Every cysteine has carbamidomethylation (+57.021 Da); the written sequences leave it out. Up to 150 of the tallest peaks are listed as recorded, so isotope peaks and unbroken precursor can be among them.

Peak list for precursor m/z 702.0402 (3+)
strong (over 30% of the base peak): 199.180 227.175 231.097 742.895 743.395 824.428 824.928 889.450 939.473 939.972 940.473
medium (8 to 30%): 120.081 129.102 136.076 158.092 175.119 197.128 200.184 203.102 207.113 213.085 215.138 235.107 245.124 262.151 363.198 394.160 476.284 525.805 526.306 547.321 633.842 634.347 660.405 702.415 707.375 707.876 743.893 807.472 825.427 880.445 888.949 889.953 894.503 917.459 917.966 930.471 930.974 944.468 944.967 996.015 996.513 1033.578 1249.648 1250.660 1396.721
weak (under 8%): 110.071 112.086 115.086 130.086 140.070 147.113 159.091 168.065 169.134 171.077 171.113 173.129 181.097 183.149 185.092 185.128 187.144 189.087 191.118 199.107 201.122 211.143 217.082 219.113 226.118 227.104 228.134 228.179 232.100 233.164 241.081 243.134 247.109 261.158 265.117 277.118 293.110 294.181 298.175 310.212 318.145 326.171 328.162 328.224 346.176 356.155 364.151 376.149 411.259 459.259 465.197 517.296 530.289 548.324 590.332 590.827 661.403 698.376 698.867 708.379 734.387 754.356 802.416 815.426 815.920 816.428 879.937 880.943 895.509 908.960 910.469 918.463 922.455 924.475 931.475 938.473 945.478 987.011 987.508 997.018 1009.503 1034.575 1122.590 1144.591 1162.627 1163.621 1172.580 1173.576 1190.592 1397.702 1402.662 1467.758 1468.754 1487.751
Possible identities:
1) LLTEYAFSERSFLALTSR [99%]
Elemental formula: C96H150N24O29
Intensity explained: 83%
Precursor neutral mass: 2103.099 Da
Order not fixed by the main ion series: none
Ions assigned: 175.119 -> y1, 262.151 -> y2, 363.198 -> y3, 476.284 -> y4, 547.321 -> y5, 660.405 -> y6, 807.472 -> y7, 894.503 -> y8, 525.805 -> y9++, 590.332 -> y10++, 633.842 -> y11++, 707.375 -> y12++, 742.895 -> y13++, 824.428 -> y14++, 888.949 -> y15++, 939.473 -> y16++, 996.015 -> y17++, 227.175 -> b2, 328.224 -> b3, 158.092 -> y1-NH3, 245.124 -> y2-NH3, 459.259 -> y4-NH3, 530.289 -> y5-NH3, 1033.578 -> y9-NH3, 517.296 -> y9-NH3++, 1162.627 -> y10-NH3, 1249.648 -> y11-NH3, 1396.721 -> y12-NH3, 698.376 -> y12-H2O++, 698.867 -> y12-NH3++, 1467.758 -> y13-NH3, 734.387 -> y13-NH3++, 815.426 -> y14-H2O++, 815.920 -> y14-NH3++, 879.937 -> y15-H2O++, 930.471 -> y16-H2O++, 987.011 -> y17-H2O++, 310.212 -> b3-H2O, 199.180 -> a2, 171.077 -> int(TS-H2O), 185.128 -> int(LA), 187.144 -> int(LT-CO), 189.087 -> int(TS), 191.118 -> int(AF-CO), 197.128 -> int(LT-H2O), 203.102 -> int(TE-CO), 207.113 -> int(YA-CO), 213.085 -> int(TE-H2O), 215.138 -> int(LT), 217.082 -> int(SE), 219.113 -> int(AF), 231.097 -> int(TE), 233.164 -> int(FL-CO), 235.107 -> int(YA), 261.158 -> int(FL), 364.151 -> int(EYA), 376.149 -> int(TEY-H2O), 394.160 -> int(TEY), 465.197 -> int(TEYA), 112.086 -> imm(R-NH3), 120.081 -> imm(F), 136.076 -> imm(Y), 200.184 -> a2 isotope, 228.179 -> b2 isotope, 232.100 -> int(TE) isotope, 526.306 -> y9++ isotope, 548.324 -> y5 isotope, 634.347 -> y11++ isotope, 661.403 -> y6 isotope, 707.876 -> y12++ isotope, 708.379 -> y12++ 2nd isotope, 743.395 -> y13++ isotope, 743.893 -> y13++ 2nd isotope, 816.428 -> y14-NH3++ isotope, 824.928 -> y14++ isotope, 825.427 -> y14++ 2nd isotope, 880.445 -> y15-H2O++ isotope, 880.943 -> y15-H2O++ 2nd isotope, 889.450 -> y15++ isotope, 889.953 -> y15++ 2nd isotope, 895.509 -> y8 isotope, 930.974 -> y16-H2O++ isotope, 931.475 -> y16-H2O++ 2nd isotope, 939.972 -> y16++ isotope, 940.473 -> y16++ 2nd isotope, 987.508 -> y17-H2O++ isotope, 996.513 -> y17++ isotope, 997.018 -> y17++ 2nd isotope, 1034.575 -> y9-NH3 isotope, 1163.621 -> y10-NH3 isotope, 1250.660 -> y11-NH3 isotope, 1468.754 -> y13-NH3 isotope

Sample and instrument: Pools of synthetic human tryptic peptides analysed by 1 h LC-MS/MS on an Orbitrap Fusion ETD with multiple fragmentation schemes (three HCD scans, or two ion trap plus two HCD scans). Conditions of this sample: run type: standard. MS/MS fragmentation: HCD. The peptides are synthetic standards.